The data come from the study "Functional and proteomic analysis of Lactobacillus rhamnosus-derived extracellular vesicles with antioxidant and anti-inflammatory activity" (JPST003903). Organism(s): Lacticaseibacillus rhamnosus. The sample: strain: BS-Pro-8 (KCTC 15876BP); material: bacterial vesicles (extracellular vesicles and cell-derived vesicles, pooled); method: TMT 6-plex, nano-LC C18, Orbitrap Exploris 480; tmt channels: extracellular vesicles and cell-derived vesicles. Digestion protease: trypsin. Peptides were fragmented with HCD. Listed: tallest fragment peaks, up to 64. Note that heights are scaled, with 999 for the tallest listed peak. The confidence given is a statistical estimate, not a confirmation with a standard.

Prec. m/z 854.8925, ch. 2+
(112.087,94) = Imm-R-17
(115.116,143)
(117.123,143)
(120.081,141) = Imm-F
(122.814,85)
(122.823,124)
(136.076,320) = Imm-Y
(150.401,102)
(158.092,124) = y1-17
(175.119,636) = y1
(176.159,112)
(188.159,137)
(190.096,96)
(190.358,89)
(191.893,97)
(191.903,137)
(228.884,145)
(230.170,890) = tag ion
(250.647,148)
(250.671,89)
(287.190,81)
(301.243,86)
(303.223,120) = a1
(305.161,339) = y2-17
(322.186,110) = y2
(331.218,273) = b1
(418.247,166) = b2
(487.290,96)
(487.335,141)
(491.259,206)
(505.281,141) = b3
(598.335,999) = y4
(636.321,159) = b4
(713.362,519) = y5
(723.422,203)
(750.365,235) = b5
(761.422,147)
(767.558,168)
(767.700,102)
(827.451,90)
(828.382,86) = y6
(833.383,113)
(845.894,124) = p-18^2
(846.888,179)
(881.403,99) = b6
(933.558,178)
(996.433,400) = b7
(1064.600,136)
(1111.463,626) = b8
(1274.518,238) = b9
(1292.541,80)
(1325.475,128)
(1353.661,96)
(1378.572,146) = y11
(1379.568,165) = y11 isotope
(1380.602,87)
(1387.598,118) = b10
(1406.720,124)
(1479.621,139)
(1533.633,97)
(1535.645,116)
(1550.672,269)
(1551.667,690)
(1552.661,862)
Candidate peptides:
1. [TMT6plex]-TSSMNMDDYIFR | 90%
Modified residues: a TMT 6/10/11-plex tag on the N-terminus; Monoisotopic mass: 1707.7799 Da; Error: -5.5 ppm; Matched intensity: 54%; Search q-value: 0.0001; From protein: Transcription termination/antitermination protein NusG (nusG, A0A0D6U5L6); Location: 33-44; Neutral mass: 1707.770 Da; Order not fixed by the main ion series: none